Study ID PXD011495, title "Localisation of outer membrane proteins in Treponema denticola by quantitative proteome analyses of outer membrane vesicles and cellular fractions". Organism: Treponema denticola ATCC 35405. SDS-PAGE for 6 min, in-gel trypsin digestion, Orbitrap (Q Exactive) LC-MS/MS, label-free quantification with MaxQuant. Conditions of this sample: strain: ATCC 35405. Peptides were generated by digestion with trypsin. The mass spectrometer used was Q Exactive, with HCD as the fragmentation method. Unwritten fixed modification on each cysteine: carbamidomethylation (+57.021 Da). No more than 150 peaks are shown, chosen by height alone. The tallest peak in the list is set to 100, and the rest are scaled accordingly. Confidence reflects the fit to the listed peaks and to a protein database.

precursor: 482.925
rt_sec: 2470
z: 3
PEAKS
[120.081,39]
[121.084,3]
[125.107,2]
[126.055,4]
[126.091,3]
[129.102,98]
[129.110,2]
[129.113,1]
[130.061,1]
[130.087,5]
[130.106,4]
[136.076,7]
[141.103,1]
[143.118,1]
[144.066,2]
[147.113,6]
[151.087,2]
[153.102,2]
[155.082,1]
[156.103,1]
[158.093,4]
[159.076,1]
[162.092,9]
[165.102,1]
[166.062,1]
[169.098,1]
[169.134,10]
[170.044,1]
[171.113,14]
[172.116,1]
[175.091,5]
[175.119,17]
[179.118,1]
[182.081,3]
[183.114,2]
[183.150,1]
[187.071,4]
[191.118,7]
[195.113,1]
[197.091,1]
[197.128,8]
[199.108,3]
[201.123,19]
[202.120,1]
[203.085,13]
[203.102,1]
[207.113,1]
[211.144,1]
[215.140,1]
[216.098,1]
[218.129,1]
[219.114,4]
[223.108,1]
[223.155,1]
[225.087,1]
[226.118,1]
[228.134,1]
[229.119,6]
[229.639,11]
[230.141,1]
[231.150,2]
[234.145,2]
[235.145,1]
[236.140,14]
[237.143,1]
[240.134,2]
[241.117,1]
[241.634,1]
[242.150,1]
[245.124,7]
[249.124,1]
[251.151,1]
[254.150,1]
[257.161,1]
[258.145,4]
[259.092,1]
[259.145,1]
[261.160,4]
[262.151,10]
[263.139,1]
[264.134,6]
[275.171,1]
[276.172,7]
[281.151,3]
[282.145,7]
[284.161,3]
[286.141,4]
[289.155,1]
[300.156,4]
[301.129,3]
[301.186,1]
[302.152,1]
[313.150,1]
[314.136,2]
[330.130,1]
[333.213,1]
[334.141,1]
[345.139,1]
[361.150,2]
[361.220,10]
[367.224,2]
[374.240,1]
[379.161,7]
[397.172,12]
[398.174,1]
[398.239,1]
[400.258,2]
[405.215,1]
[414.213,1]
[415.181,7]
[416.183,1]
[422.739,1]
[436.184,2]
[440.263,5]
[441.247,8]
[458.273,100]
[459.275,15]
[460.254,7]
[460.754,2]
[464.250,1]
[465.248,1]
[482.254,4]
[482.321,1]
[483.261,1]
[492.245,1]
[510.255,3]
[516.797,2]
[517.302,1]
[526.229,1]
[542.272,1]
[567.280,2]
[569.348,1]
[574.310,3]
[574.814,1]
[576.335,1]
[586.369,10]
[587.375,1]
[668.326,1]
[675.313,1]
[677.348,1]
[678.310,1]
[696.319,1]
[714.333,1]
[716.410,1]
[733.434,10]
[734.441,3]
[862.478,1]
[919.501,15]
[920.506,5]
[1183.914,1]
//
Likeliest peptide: (ac)-EKDIGEFKPVSR
Est. probability: 80%
Lower-ranked matches: EK(ac)DIGEFKPVSR [5%]
The doubt is over which residue is modified.
Organism: Treponema denticola
Precursor neutral mass: 1445.753 Da
Peaks accounted for (top candidate):
imm F: 120.081
imm F isotope: 121.084
imm R: 129.113
int(IG-CO): 143.118
a1: 144.066
y1-NH3: 158.093
int(GE-CO): 159.076
int(PV-CO): 169.134
int(IG): 171.113
int(IG) isotope: 172.116
y1: 175.119
int(GE): 187.071
int(PV): 197.128
int(DI-CO): 201.123
int(DI): 229.119
y4++: 229.639
y4++ isotope: 230.141
y2-NH3: 245.124
y2: 262.151
int(FK): 276.172
b2-H2O: 282.145
int(PVS): 284.161
int(DIG): 286.141
b2: 300.156
int(GEF): 334.141
y3: 361.220
y6++: 367.224
b3-H2O: 397.172
b3-H2O isotope: 398.174
int(EFK): 405.215
b3: 415.181
b3 isotope: 416.183
y7-H2O++: 422.739
y4-H2O: 440.263
y4-NH3: 441.247
y4: 458.273
y4 isotope: 459.275
y8++: 460.254
y8++ isotope: 460.754
b4-H2O: 510.255
y9++: 516.797
y9++ isotope: 517.302
b5-H2O: 567.280
y10++: 574.310
y10++ isotope: 574.814
y5: 586.369
y5 isotope: 587.375
b6-H2O: 696.319
b6: 714.333
y6-NH3: 716.410
y6: 733.434
y6 isotope: 734.441
y7: 862.478
y8: 919.501
y8 isotope: 920.506